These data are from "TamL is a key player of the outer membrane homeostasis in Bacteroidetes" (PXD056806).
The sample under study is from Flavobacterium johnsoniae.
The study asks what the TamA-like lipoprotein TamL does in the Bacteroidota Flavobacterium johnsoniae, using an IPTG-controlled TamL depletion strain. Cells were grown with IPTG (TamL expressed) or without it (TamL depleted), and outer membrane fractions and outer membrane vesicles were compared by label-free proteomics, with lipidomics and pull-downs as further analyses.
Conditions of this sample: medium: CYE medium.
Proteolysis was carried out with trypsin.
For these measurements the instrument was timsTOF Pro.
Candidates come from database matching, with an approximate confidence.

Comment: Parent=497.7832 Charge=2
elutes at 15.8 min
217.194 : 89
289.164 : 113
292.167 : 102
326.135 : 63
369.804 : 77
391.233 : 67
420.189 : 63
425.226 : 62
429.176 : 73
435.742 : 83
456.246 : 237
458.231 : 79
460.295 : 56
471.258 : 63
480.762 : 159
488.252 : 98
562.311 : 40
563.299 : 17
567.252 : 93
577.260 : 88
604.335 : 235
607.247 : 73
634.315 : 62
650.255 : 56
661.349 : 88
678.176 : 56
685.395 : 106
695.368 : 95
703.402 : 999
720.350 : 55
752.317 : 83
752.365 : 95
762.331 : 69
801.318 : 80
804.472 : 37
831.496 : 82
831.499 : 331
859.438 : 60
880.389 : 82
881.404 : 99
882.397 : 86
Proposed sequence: YKVNELTK (confidence 99%)
Modified residues: none; Formula: C45H75N11O14; Calculated mass: 993.5495 Da; Precursor error: +2.4 ppm; Explained intensity: 44%; Bond coverage: 4 of 7; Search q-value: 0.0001; Observed mass: 993.552 Da; Order taken from the database: N4-E5, L6-K8
Fragment matches: y5 604.335, y6 703.402, y7 831.496, b2 292.167, b3 391.233, b5 634.315, y6-H2O 685.395, b4-NH3 488.252, internal VNEL 456.246, internal KVNE 471.258